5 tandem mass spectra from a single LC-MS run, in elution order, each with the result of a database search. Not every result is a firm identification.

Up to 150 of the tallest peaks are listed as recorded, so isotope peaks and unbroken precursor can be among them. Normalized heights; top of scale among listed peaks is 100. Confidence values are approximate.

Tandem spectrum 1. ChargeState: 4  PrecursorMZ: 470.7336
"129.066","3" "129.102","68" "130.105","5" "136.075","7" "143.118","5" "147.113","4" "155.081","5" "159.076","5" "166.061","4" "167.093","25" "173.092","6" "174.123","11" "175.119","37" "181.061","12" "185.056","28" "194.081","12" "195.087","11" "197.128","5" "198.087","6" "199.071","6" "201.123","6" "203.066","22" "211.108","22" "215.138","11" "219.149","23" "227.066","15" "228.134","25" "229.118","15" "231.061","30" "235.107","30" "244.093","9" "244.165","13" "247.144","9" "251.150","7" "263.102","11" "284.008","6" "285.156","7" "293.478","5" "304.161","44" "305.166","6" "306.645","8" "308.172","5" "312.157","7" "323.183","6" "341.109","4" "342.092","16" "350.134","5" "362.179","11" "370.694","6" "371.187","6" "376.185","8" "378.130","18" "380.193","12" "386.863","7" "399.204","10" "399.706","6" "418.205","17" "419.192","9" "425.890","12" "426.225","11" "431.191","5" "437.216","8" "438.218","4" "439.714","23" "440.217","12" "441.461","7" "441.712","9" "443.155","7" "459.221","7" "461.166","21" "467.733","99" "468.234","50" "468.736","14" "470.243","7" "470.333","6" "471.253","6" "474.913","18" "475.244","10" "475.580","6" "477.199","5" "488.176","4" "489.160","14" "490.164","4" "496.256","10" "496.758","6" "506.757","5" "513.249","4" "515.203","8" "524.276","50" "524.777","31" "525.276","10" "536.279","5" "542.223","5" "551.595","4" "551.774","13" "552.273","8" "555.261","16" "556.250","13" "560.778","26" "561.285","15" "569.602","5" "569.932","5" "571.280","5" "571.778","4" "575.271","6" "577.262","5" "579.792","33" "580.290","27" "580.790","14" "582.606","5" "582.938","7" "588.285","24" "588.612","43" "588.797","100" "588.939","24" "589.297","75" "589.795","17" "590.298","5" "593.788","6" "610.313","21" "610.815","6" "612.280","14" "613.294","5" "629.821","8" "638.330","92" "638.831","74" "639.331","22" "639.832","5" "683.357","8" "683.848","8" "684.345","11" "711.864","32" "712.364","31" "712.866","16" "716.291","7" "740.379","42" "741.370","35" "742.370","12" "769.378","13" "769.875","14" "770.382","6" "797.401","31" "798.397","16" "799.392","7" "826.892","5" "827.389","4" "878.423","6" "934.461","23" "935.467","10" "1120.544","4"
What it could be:
- VQDDFVEIHGKH[Carbamidomethyl]NER, possible
- VQDDFVEIH[Carbamidomethyl]GKHNER, unlikely
- VQDDFVEIHGK[Carbamidomethyl]HNER, unlikely
Observed mass: 1878.905 Da
Interpreted peaks under the best match:
588.797,y9^2
467.733,y7^2
638.330,y10^2
589.297,y9^2 iso1
638.831,y10^2 iso1
468.234,y7^2 iso1
524.276,y8^2
304.161,y2
740.379,y5
175.119,y1
579.792,y9-H2O^2
711.864,y11^2
797.401,y6
712.364,y11^2 iso1
524.777,y8^2 iso1
235.107,internal DF-CO
231.061,internal DD
580.290,y9-H2O^2 iso1
167.093,internal HG-CO
228.134,b2
934.461,y7
219.149,internal FV-CO
639.331,y10^2 iso2
211.108,b2-NH3
203.066,internal DD-CO
378.130,internal DDF
474.913,y11^3
589.795,y9^2 iso2
418.205,y3
798.397,y6 iso1
712.866,y11^2 iso2
229.118,internal VE
468.736,y7^2 iso2
580.790,y9-H2O^2 iso2
612.280,y4
769.875,y12^2 iso1
769.378,y12^2
425.890,y10^3
380.193,internal EIH
426.225,y10^3 iso1
263.102,internal DF
362.179,y5-NH3^2
195.087,internal HG
399.204,y6^2
475.244,y11^3 iso1
935.467,y7 iso1
525.276,y8^2 iso2
247.144,internal FV
244.093,internal QD
437.216,internal EIHG
376.185,internal FVE
306.645,y4^2
629.821,y10-NH3^2
312.157,y7^3
459.221,y7-NH3^2
251.150,internal IH
370.694,y5^2
770.382,y12^2 iso2
323.183,internal KH[Carbamidomethyl]
305.166,y2 iso1
475.580,y11^3 iso2
399.706,y6^2 iso1
201.123,internal VE-CO
826.892,y13^2
590.298,y9^2 iso3
308.172,internal IHG
477.199,internal DDFV
639.832,y10^2 iso3
827.389,y13^2 iso1
551.595,y13^3
438.218,internal EIHG iso1

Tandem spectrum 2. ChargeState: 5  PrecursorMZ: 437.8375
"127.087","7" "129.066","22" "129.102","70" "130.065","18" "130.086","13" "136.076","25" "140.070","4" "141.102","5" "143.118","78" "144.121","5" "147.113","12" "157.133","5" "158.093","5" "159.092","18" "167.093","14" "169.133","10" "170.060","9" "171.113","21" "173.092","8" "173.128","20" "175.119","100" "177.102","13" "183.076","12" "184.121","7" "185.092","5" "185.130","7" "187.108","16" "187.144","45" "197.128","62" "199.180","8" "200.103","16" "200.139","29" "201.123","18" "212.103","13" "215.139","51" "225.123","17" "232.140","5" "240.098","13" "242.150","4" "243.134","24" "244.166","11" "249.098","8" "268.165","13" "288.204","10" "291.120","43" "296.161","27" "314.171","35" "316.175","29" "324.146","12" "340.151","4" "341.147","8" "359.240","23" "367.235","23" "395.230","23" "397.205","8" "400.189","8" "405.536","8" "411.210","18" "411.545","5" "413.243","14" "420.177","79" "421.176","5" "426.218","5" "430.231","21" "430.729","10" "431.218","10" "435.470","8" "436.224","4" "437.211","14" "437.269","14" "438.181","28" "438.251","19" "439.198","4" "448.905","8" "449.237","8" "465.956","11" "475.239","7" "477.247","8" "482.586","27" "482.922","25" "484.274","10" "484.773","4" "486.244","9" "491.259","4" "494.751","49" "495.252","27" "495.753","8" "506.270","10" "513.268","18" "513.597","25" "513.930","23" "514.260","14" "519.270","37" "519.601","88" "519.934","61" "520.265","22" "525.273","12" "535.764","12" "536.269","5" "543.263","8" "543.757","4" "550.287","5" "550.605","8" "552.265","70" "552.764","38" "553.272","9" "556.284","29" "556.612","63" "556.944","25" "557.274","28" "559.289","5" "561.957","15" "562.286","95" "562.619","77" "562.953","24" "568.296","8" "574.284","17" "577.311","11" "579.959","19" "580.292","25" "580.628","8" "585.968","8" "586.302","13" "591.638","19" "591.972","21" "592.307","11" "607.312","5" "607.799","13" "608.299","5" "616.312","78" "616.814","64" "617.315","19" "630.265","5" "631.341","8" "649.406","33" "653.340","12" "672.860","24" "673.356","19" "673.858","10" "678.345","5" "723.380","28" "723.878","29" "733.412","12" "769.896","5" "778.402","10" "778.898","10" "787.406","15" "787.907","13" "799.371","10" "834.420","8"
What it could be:
- Q[Deamidated]LAVAQQTLKN[Deamidated]ELDRYHR, confident
Monoisotopic mass: 2184.1287 Da
Species: Homo sapiens
Observed mass: 2184.151 Da
Order not fixed by the main ion series: Q1-L2, L13-D14, Y16-H17
Interpreted peaks:
175.119,y1
616.312,y9^2
552.265,y8^2
616.814,y9^2 iso1
215.139,a2
494.751,y7^2
552.764,y8^2 iso1
314.171,b3
316.175,y4^2
723.878,y11^2 iso1
723.380,y11^2
495.252,y7^2 iso1
296.161,b3-H2O
482.586,y11^3
136.076,imm Y
482.922,y11^3 iso1
672.860,y10^2
243.134,b2
395.230,b4-H2O
591.972,y14^3 iso1
430.231,y6^2
617.315,y9^2 iso2
673.356,y10^2 iso1
591.638,y14^3
411.210,y9^3
225.123,b2-H2O
787.406,y12^2
413.243,b4
514.260,internal ELDR
607.799,y9-NH3^2
787.907,y12^2 iso1
525.273,y12^3
592.307,y14^3 iso2
484.274,b5
673.858,y10^2 iso2
430.729,y6^2 iso1
778.402,y12-H2O^2
778.898,y12-H2O^2 iso1
495.753,y7^2 iso2
448.905,y10^3
631.341,y4
543.263,y8-H2O^2
449.237,y10^3 iso1
475.239,y3
607.312,y9-H2O^2
158.093,y1-NH3
608.299,y9-NH3^2 iso1
411.545,y9^3 iso1
242.150,internal AVA

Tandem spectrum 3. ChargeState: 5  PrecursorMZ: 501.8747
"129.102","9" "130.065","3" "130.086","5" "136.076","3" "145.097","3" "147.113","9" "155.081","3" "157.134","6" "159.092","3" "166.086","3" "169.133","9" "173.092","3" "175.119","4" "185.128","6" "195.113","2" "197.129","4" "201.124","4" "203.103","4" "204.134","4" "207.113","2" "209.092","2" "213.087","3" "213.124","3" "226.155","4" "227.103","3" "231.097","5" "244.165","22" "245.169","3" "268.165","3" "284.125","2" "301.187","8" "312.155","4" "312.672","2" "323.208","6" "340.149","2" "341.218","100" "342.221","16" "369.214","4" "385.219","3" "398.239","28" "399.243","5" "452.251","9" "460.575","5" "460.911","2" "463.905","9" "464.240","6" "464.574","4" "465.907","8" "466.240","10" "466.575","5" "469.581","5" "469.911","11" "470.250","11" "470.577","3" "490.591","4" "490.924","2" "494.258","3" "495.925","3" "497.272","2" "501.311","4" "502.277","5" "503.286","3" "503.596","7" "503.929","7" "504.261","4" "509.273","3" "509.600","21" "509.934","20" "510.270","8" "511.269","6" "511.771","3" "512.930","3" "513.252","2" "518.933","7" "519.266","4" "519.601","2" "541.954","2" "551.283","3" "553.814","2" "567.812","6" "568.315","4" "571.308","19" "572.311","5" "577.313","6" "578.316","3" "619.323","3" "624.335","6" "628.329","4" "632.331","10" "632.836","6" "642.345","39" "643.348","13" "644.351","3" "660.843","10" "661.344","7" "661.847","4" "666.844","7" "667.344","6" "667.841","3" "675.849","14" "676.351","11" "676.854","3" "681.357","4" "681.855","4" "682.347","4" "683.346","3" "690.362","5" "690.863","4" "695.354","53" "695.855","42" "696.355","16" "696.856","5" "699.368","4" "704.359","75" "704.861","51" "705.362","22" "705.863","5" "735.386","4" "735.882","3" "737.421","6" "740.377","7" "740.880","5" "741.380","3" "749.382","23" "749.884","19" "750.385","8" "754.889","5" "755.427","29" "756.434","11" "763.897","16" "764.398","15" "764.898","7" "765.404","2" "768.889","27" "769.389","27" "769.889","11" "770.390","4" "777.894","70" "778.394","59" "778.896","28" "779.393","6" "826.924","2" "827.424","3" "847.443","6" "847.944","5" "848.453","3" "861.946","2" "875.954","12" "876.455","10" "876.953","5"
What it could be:
- LRDKQWH[Carbamidomethyl]LEGSFPVLATEPPK, unlikely
- LRDK[Carbamidomethyl]QWHLEGSFPVLATEPPK, unlikely
- LRDKQWHLE[Carbamidomethyl]GSFPVLATEPPK, unlikely
Observed mass: 2504.337 Da
Interpreted peaks under the best match:
341.218,y3
704.359,b11^2
777.894,b12^2
778.394,b12^2 iso1
695.354,b11-H2O^2
704.861,b11^2 iso1
695.855,b11-H2O^2 iso1
642.345,y6
755.427,y7
778.896,b12^2 iso2
768.889,b12-H2O^2
769.389,b12-H2O^2 iso1
244.165,y2
705.362,b11^2 iso2
571.308,y5
342.221,y3 iso1
696.355,b11-H2O^2 iso2
643.348,y6 iso1
875.954,b14^2
769.889,b12-H2O^2 iso2
756.434,y7 iso1
470.250,b11^3 iso1
469.911,b11^3
632.331,b9^2
660.843,b10^2
876.455,b14^2 iso1
169.133,internal PV-CO
147.113,y1
452.251,y4-H2O
129.102,y1-H2O
661.344,b10^2 iso1
518.933,b12^3
779.393,b12^2 iso3
567.812,b8^2
185.128,internal LA
157.134,internal LA-CO
323.208,y3-H2O
632.836,b9^2 iso1
737.421,y7-H2O
705.863,b11^2 iso3
572.311,y5 iso1
231.097,internal TE
696.856,b11-H2O^2 iso3
130.086,y1-NH3
876.953,b14^2 iso2
369.214,y7-H2O^2
197.129,internal PV
519.266,b12^3 iso1
203.103,internal TE-CO
568.315,b8^2 iso1
226.155,y2-H2O
770.390,b12-H2O^2 iso3
661.847,b10^2 iso2
644.351,y6 iso2
173.092,internal AT
227.103,internal EP
155.081,internal AT-H2O
159.092,imm W
385.219,b3
551.283,b13^3
245.169,y2 iso1
145.097,internal AT-CO
213.087,internal TE-H2O
195.113,internal PP
519.601,b12^3 iso2
209.092,internal EP-H2O

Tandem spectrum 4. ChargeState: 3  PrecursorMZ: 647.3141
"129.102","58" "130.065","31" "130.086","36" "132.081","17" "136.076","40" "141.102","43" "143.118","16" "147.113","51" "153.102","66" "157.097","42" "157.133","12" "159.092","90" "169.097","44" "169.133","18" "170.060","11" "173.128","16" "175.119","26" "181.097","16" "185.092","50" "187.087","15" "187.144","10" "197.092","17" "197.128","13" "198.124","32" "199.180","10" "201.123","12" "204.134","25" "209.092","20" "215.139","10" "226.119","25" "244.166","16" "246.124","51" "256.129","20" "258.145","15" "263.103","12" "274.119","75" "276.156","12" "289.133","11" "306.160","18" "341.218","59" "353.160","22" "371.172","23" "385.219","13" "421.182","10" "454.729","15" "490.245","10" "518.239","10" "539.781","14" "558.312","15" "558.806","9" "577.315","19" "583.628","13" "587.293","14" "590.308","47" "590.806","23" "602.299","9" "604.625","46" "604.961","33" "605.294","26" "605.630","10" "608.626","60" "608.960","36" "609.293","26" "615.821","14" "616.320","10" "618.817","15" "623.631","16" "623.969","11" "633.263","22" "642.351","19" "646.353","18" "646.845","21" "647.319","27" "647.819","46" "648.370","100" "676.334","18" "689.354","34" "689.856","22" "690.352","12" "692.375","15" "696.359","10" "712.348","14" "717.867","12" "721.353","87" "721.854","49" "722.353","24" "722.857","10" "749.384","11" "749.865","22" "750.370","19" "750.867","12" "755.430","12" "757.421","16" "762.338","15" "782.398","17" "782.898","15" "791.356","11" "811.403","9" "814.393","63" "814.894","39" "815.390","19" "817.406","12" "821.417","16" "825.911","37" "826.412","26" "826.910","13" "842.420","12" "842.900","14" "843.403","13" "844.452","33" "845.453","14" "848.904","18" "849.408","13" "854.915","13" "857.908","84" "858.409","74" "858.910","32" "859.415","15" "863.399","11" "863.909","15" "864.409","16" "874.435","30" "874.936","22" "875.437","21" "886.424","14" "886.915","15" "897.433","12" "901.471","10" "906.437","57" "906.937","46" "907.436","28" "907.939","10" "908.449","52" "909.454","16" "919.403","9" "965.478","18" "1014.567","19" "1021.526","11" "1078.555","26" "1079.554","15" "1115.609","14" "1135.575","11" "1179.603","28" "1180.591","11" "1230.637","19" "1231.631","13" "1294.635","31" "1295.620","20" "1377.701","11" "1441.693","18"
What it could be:
- [Carbamidomethyl]-APSWFDTGLSEM[Oxidation]RLEK, possible
Observed mass: 1938.920 Da
Interpreted peaks:
159.092,imm W
721.353,y12^2
857.908,y14^2
858.409,y14^2 iso1
814.393,y13^2
129.102,y1-H2O
906.437,y15^2
908.449,y7
147.113,y1
721.854,y12^2 iso1
590.308,y10^2
906.937,y15^2 iso1
604.625,y15^3
814.894,y13^2 iso1
825.911,y14-CH4SO^2
130.086,y1-NH3
689.354,y12-CH4SO^2
844.452,y7-CH4SO
604.961,y15^3 iso1
198.124,a2
858.910,y14^2 iso2
1294.635,y11
874.435,y15-CH4SO^2
1179.603,y10
907.436,y15^2 iso2
605.294,y15^3 iso2
1078.555,y9
826.412,y14-CH4SO^2 iso1
226.119,b2
722.353,y12^2 iso2
371.172,internal PSW
590.806,y10^2 iso1
633.263,internal PSWFD
689.856,y12-CH4SO^2 iso1
353.160,internal PSW-H2O
874.936,y15-CH4SO^2 iso1
875.437,y15-CH4SO^2 iso2
1230.637,y11-CH4SO
815.390,y13^2 iso2
848.904,y14-H2O^2
1441.693,y12
782.398,y13-CH4SO^2
821.417,y6
757.421,y6-CH4SO
909.454,y7 iso1
692.375,y5
258.145,y2-H2O
1079.554,y9 iso1
859.415,y14^2 iso3
454.729,y7^2
782.898,y13-CH4SO^2 iso1
845.453,y7-CH4SO iso1
539.781,y9^2
712.348,y12-H2O^2
1115.609,y10-CH4SO
849.408,y14-H2O^2 iso1
826.910,y14-CH4SO^2 iso2
1231.631,y11-CH4SO iso1
897.433,y15-H2O^2
276.156,y2
690.352,y12-CH4SO^2 iso2
1021.526,y8
1377.701,y12-CH4SO
518.239,internal PSWF
907.939,y15^2 iso3
722.857,y12^2 iso3
605.630,y15^3 iso3

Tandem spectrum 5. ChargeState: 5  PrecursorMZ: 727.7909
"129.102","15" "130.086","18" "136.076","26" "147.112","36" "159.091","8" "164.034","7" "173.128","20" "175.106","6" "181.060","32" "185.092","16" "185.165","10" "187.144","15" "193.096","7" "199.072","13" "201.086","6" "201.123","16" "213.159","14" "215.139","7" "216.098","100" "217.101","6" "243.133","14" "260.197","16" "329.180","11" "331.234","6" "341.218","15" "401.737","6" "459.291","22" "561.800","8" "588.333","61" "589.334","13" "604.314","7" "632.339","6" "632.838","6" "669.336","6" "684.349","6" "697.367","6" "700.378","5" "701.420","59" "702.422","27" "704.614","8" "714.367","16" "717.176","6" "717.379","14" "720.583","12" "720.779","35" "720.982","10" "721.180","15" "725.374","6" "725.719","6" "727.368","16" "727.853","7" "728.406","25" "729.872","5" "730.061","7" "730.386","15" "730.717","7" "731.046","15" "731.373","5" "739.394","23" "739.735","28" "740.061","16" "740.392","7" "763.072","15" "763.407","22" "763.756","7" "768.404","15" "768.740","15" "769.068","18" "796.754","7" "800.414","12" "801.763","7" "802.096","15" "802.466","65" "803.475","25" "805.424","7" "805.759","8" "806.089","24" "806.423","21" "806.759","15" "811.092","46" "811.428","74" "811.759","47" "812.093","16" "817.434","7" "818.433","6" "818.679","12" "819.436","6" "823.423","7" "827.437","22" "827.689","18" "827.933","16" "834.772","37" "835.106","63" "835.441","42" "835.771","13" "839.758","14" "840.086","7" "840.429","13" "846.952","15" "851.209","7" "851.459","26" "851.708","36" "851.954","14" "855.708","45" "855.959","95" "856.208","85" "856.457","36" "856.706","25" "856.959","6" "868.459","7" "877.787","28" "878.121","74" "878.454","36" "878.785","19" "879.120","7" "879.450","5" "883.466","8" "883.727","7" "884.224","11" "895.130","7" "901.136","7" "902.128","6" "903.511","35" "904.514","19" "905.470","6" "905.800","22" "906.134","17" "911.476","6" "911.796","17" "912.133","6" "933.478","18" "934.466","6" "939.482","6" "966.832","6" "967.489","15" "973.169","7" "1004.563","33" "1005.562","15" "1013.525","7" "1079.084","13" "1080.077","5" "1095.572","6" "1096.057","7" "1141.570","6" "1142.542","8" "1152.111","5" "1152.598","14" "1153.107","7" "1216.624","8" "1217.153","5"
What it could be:
- SQLEEGREVLSHLQ[Deamidated]AQRVELQAQTTTLEQAIK, possible
- SQLEEGREVLSHLQAQ[Deamidated]RVELQAQTTTLEQAIK, possible
Species: Homo sapiens
Observed mass: 3633.918 Da
Interpreted peaks under the best match:
216.098,b2
878.121,b23^3 iso1
802.466,y7
835.106,b22^3
588.333,y5
701.420,y6
835.441,b22^3 iso1
878.454,b23^3 iso2
147.112,y1
903.511,y8
1004.563,y9
877.787,b23^3
702.422,y6 iso1
803.475,y7 iso1
459.291,y4
878.785,b23^3 iso3
904.514,y8 iso1
130.086,y1-NH3
260.197,y2
731.046,b19^3
129.102,y1-H2O
1005.562,y9 iso1
1152.598,b20^2
835.771,b22^3 iso2
589.334,y5 iso1
199.072,b2-NH3
1079.084,y19^2
329.180,b3
1216.624,b21^2
1096.057,b19^2
1153.107,b20^2 iso1
911.476,b24^3
1141.570,b10
401.737,y7^2
331.234,y3
217.101,b2 iso1

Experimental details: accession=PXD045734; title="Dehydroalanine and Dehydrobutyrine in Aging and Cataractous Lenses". The sample derives from Homo sapiens. Recorded for this sample: material: lens fiber cells; extract: urea-insoluble fraction; lens region: cortex. The sample was digested using trypsin. Tandem mass spectra were obtained on Q Exactive by means of HCD fragmentation.